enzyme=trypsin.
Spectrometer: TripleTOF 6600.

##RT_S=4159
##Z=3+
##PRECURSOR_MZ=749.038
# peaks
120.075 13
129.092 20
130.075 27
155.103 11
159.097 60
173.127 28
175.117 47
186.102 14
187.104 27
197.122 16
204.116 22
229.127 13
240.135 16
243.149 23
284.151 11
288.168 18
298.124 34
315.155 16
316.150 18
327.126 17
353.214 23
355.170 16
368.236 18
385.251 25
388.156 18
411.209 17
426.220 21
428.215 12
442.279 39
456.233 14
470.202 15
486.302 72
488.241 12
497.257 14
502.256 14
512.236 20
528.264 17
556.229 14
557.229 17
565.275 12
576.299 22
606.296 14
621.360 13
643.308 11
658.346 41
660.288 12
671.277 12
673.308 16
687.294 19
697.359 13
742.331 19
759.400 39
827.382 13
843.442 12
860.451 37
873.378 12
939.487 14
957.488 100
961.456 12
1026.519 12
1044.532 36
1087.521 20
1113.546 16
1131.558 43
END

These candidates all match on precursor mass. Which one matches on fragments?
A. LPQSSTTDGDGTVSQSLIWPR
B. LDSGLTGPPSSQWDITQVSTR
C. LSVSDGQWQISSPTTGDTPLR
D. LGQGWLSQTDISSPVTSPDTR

It's C: LSVSDGQWQISSPTTGDTPLR.

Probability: 99%
Peak assignments: 173.127 a2+; 175.117 y1+; 368.236 y3-NH3+; 385.251 y3+; 486.302 y4+; 502.256 b5+; 658.346 y6+; 759.400 y7+; 860.451 y8+; 939.487 y9-H2O+; 957.488 y9+; 1026.519 y10-H2O+; 1044.532 y10+; 1113.546 y11-H2O+; 1131.558 y11+